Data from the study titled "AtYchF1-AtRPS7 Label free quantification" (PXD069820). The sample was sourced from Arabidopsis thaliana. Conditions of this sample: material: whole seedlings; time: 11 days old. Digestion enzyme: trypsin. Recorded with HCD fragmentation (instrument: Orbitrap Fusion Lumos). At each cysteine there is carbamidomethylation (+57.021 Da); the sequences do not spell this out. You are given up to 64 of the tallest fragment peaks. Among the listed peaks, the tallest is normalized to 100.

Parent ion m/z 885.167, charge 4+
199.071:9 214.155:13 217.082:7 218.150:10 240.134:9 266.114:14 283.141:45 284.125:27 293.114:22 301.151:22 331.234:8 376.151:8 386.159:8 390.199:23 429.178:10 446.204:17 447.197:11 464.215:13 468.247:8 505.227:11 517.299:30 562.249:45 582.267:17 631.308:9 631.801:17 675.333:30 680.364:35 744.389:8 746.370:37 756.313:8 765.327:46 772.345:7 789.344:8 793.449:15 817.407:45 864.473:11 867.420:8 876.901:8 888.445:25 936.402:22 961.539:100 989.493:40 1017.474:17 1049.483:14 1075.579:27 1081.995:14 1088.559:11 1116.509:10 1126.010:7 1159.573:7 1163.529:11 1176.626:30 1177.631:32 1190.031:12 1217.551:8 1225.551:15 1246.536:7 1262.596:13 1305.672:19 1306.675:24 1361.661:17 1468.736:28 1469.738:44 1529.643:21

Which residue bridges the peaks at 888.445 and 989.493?
The gap amounts to 101.048; the matching residue is threonine (T) at residue mass 101.048.

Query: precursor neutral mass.
In daltons, 3536.639, from (m/z − 1.00728) × 4.

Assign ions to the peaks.
390.199 (y4), 505.227 (y5), 562.249 (y6), 675.333 (y7), 746.370 (y8), 817.407 (y9), 888.445 (y10), 989.493 (y11), 1088.559 (y12), 386.159 (b3), 936.402 (b9), 1049.483 (b10), 1163.529 (b11), 582.267 (b11++), 1262.596 (b12), 631.801 (b12++), 1361.661 (b13), 867.420 (b16++), 1017.474 (b19++), 1081.995 (b20++), 1190.031 (b22++), 1225.551 (b23++), 1116.509 (b21-H2O++)

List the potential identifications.
[-17.0265]-QHHTTGSGFINVVKEDNGEESEAVTAAAIGDGGEK
Confidence in the match: almost certain, 99%
Could also be: none found

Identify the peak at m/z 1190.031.
That's b22++ at m/z 1190.031, in other words the first 22 residues (QHHTTGSGFINVVKEDNGEESE), charge 2+.

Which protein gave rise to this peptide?
(thale cress) hypothetical protein (At4g37300, A0A7G2F438), residues 105 to 139 (not unique: other genes encoding it, 1).

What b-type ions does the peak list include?
b3, b9, b10, b11, b12, b13, b16, b19, b20, b22 and b23.

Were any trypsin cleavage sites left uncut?
The count is 1, after K14.